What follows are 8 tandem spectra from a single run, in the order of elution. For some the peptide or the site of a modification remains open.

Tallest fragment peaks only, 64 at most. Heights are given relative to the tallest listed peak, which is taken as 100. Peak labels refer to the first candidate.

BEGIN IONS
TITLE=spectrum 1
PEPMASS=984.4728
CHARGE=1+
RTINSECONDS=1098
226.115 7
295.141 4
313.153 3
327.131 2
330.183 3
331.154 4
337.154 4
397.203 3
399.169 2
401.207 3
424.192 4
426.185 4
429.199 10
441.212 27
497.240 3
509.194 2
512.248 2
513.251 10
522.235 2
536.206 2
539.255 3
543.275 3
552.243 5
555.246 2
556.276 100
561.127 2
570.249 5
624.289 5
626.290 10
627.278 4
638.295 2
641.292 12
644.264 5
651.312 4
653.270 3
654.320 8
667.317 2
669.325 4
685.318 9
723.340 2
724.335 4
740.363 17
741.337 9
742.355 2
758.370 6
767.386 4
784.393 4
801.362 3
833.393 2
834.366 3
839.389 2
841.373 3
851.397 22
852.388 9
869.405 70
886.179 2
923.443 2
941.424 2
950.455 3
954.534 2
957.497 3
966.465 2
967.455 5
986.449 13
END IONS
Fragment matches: 313.153 (y3-H2O), 331.154 (y3), 401.207 (a4), 429.199 (b4), 441.212 (y4-H2O), 539.255 (y5-NH3), 556.276 (y5), 654.320 (b6), 667.317 (y6-H2O), 685.318 (y6), 723.340 (b7-H2O), 724.335 (b7-NH3), 741.337 (b7), 784.393 (y7), 851.397 (b8-H2O), 852.388 (b8-NH3), 869.405 (b8), 966.465 (p-H2O), 967.455 (p-NH3)
Call: AEVEPQSQP
ID confidence: fairly high, 95%
Mass error: +9.7 ppm; Backbone bonds with an ion: 6 of 8; Species: Homo sapiens; Measured neutral mass: 983.466 Da

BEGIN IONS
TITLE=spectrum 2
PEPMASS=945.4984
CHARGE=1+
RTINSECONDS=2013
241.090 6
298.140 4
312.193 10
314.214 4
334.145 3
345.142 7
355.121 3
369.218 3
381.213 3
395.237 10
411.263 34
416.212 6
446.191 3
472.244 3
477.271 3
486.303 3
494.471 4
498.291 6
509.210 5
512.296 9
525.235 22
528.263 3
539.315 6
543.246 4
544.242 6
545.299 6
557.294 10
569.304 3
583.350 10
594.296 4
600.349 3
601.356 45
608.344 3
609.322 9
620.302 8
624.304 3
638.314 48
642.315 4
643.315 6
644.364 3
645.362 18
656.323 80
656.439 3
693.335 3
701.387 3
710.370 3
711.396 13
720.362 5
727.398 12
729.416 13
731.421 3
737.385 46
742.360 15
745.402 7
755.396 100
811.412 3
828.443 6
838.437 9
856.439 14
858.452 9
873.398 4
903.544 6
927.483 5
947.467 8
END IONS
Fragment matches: 312.193 (internal PTL), 345.142 (b3), 411.263 (internal PTLV), 486.303 (y5-H2O), 525.235 (b5-H2O), 543.246 (b5), 583.350 (y6-H2O), 601.356 (y6), 638.314 (b6-H2O), 656.323 (b6), 711.396 (y7-H2O), 727.398 (a7), 729.416 (y7), 737.385 (b7-H2O), 755.396 (b7), 828.443 (a8), 838.437 (b8-H2O), 856.439 (b8), 858.452 (y8), 927.483 (p-H2O)
Call: SEQPTLVTA
ID confidence: high, 98%
Mass error: +10.2 ppm; Backbone bonds with an ion: 7 of 8; Species: Homo sapiens; Measured neutral mass: 944.491 Da

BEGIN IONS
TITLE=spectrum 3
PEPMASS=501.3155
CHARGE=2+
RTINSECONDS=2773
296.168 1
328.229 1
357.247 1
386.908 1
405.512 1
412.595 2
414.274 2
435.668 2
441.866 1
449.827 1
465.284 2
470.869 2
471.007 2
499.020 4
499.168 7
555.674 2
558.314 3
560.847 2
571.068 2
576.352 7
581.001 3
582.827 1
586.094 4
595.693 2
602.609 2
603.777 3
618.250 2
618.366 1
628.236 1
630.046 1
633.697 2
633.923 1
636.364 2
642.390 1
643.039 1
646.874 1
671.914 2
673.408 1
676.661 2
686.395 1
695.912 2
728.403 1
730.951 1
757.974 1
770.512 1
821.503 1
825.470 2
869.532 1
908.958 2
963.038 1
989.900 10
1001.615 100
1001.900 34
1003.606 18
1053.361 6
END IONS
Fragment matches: nothing assigned
Call: unidentified
Measured neutral mass: 1000.616 Da

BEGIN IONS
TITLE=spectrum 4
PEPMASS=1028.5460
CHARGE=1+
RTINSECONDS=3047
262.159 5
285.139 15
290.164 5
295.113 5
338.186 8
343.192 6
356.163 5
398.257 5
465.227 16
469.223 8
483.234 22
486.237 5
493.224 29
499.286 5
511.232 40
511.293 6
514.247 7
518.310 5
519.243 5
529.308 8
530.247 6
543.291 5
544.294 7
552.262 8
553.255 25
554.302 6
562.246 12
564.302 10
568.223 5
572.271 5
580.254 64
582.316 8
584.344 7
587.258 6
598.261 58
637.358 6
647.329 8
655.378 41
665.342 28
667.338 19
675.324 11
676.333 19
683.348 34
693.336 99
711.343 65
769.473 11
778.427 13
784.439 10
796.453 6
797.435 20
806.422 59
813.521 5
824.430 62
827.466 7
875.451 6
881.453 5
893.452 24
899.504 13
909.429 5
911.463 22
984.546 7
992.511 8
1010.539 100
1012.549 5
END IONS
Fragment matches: 285.139 (internal FH), 338.186 (internal HSI), 469.223 (internal PFHS), 483.234 (a4), 493.224 (b4-H2O), 511.232 (b4), 518.310 (y5), 580.254 (b5-H2O), 598.261 (b5), 637.358 (y6-H2O), 655.378 (y6), 683.348 (a6), 693.336 (b6-H2O), 711.343 (b6), 784.439 (y7-H2O), 806.422 (b7-H2O), 824.430 (b7), 893.452 (b8-H2O), 899.504 (y8), 911.463 (b8), 1010.539 (p-H2O)
Call: EPFHSILSV
ID confidence: high, 99%
Mass error: +4.7 ppm; Backbone bonds with an ion: 7 of 8; Species: Homo sapiens; Measured neutral mass: 1027.539 Da

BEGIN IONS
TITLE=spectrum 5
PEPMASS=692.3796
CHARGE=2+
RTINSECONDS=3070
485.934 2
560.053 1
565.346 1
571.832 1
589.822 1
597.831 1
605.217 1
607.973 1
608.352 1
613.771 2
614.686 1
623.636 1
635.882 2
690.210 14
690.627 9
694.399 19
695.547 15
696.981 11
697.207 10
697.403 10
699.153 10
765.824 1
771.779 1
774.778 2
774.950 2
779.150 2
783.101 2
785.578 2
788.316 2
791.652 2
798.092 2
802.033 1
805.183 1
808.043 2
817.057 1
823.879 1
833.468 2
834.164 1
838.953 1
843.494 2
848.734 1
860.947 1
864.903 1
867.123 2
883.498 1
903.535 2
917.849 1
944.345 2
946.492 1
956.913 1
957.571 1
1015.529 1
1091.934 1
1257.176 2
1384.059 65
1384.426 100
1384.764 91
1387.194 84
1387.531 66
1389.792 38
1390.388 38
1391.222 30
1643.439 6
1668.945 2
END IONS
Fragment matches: nothing assigned
Call: no peptide assigned
Measured neutral mass: 1382.745 Da

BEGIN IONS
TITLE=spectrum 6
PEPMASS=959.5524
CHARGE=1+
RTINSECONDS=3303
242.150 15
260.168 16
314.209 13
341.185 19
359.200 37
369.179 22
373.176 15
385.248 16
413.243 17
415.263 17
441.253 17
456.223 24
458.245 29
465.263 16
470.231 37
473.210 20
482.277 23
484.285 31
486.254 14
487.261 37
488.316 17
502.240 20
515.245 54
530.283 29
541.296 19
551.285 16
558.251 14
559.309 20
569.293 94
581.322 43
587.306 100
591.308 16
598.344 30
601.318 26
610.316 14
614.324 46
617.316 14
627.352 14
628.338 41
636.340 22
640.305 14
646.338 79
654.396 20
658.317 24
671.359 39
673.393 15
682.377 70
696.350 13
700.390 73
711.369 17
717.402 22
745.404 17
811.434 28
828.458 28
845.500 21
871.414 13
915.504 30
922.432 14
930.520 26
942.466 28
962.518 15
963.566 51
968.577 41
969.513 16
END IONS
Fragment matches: 242.150 (y2-H2O), 260.168 (y2), 314.209 (b3), 373.176 (internal VTDG), 413.243 (y4-NH3), 415.263 (b4), 530.283 (b5), 559.309 (a6), 569.293 (b6-H2O), 587.306 (b6), 628.338 (y6-H2O), 646.338 (y6), 682.377 (b7-H2O), 700.390 (b7), 745.404 (y7), 811.434 (b8-NH3), 828.458 (b8)
Call: TIVTDGIQL
ID confidence: fairly high, 95%
Mass error: +12.1 ppm; Backbone bonds with an ion: 7 of 8; Species: Homo sapiens; Measured neutral mass: 958.545 Da

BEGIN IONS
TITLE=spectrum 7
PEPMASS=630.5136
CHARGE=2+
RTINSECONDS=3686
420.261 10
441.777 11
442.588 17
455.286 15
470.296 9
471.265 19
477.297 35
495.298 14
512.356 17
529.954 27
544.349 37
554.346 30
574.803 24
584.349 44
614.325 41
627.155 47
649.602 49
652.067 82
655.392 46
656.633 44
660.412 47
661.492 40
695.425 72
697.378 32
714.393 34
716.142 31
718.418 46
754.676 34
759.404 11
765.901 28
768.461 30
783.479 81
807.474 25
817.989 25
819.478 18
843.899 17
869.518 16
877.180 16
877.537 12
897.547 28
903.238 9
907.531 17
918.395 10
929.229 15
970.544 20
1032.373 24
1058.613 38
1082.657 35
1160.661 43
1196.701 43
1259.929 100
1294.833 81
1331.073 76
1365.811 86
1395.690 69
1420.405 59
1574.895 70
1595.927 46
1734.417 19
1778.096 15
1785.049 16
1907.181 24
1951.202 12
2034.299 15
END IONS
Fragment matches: nothing assigned
Call: no confident match
Measured neutral mass: 1259.013 Da

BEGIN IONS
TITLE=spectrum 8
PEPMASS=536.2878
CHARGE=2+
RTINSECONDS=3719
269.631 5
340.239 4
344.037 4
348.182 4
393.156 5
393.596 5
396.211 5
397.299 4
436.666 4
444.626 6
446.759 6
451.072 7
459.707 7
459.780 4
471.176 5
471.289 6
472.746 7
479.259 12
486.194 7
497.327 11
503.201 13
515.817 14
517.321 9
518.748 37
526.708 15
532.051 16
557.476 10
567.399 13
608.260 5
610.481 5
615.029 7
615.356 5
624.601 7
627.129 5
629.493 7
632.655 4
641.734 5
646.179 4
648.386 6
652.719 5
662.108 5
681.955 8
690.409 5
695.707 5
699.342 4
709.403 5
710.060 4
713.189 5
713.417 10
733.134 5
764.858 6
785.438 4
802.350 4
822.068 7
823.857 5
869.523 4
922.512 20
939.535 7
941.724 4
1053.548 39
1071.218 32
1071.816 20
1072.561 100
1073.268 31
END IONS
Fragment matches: nothing assigned
Call: no reliable match
Measured neutral mass: 1070.561 Da

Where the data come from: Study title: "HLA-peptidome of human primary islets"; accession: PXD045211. The analysed material came from Homo sapiens. The sample: material: pancreatic islets; clinical group: non-diabetic donor; treatment: none (untreated); extract: HLA class I-bound peptides (W6/32 immunoprecipitation). Digestion: none; peptides measured without protease treatment. Mass spectrometer: timsTOF SCP.